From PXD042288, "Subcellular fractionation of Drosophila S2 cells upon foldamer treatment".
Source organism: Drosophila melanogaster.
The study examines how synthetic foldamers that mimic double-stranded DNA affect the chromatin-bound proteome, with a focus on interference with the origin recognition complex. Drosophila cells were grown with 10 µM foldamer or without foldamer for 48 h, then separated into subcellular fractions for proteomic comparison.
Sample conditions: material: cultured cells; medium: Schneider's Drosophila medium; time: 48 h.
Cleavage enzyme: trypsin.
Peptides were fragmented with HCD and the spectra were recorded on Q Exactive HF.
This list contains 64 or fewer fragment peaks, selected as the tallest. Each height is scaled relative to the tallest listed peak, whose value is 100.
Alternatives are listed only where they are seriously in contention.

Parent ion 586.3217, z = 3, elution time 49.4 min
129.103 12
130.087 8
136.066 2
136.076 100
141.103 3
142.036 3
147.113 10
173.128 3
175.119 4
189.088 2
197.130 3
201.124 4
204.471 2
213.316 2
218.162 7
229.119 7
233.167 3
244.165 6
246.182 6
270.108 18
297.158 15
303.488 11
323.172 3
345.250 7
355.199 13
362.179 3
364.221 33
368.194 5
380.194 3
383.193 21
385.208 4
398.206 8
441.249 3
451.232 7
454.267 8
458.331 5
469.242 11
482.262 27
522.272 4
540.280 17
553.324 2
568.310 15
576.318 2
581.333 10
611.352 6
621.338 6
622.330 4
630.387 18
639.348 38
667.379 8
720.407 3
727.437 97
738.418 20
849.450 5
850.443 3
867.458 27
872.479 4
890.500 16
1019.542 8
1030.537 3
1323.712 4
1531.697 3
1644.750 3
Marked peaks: 147.11 y1, 246.18 y2, 345.25 y3, 173.13 y3++, 458.33 y4, 630.39 y6, 727.44 y7, 364.22 y7++, 890.50 y8, 1019.54 y9, 368.19 b4, 469.24 b5, 540.28 b6, 639.35 b7, 738.42 b8, 867.46 b9, 129.10 y1-H2O, 130.09 y1-NH3, 451.23 b5-H2O, 522.27 b6-H2O, 621.34 b7-H2O, 720.41 b8-H2O, 849.45 b9-H2O, 141.10 a2, 441.25 a5, 611.35 a7, 201.12 int VE-CO, 229.12 int VE, 270.11 int PGD, 297.16 int PAQ, 383.19 int PGDI, 385.21 int GDIV, 398.21 int PAQT, 482.26 int PGDIV, 568.31 int PAQTAV, 581.33 int PGDIVV, 136.08 immonium Y
Best match: APAQTAVVEYPGDIVVK
How sure: 98%
Chemical formula: C80H129N19O25
Calculated monoisotopic mass: 1755.9407 Da
Precursor mass error: +1.5 ppm
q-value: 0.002
Source protein: GH25425p (Dmel\CG6180, Q9VK60)
Organism: Drosophila melanogaster
Order not shown by the fragments: A1-Q4, G12-D13